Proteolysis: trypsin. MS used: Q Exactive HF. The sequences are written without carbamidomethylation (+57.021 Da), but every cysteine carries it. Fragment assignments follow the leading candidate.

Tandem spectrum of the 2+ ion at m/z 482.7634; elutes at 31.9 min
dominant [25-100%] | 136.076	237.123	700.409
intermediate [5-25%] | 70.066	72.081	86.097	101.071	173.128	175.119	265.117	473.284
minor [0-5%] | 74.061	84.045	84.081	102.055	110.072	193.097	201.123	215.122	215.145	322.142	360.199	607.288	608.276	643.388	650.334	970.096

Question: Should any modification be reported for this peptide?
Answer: No modifications to list.

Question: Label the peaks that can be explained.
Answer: 175.119 [y1 +R] | 360.199 [y3 +QG] | 473.284 [y4 +L] | 643.388 [y6 +GL] | 700.409 [y7 +G] | 265.117 [b2 +TY] | 322.142 [b3 +G] | 74.061 [a1] | 237.123 [a2] | 84.045 [Imm-Q-NH3] | 86.097 [Imm-L/I] | 101.071 [Imm-Q] | 136.076 [Imm-Y]

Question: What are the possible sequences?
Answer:
- TYGGLLQGR: high

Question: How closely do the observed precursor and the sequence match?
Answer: m/z (calc) = 482.7642; error = -1.6 ppm.

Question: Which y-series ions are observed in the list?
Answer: y1, y3, y4, y6 and y7.

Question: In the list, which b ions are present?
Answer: b2 and b3.